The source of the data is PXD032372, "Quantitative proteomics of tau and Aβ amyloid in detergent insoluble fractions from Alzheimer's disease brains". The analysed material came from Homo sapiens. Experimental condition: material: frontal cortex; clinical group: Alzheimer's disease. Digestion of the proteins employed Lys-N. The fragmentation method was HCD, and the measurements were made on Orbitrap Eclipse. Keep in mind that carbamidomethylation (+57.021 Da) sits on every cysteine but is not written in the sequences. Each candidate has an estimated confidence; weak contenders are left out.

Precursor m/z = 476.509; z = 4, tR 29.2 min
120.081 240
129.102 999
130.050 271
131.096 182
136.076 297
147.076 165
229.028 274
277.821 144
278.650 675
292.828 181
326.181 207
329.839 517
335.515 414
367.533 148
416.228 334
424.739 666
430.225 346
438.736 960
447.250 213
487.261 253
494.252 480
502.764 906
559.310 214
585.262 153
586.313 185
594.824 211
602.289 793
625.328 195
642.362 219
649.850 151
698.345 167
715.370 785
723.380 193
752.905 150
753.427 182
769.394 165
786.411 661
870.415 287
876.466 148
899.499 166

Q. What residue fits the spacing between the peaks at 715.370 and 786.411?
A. With a residue mass of 71.037, alanine (A) matches the gap of 71.041.

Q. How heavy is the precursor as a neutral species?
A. Neutral mass = 4 × (m/z − 1.00728) = 1902.007 Da.

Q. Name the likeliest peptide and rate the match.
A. KERVEPHQLAIDRPSQ (firm, 99%)

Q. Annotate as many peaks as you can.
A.
438.74	b(7)++
502.76	b(8)++
602.29	y(5)
715.37	y(6)
786.41	y(7)
494.25	b(8)-NH3++
335.52	b(8)+++
430.23	b(7)-NH3++
130.05	y(1)-NH3
487.26	y(4)
642.36	b(5)
559.31	b(9)++
594.82	b(10)++
625.33	b(5)-NH3
586.31	b(15)+++
292.83	b(7)+++
698.35	y(6)-NH3
899.50	y(8)
769.39	y(7)-NH3
147.08	y(1)
585.26	y(5)-NH3
876.47	b(7)

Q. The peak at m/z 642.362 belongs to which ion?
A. The peak at m/z 642.362 is b(5): the first 5 residues (KERVE), charge 1+.

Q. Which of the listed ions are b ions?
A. b5, b7, b8, b9, b10 and b15.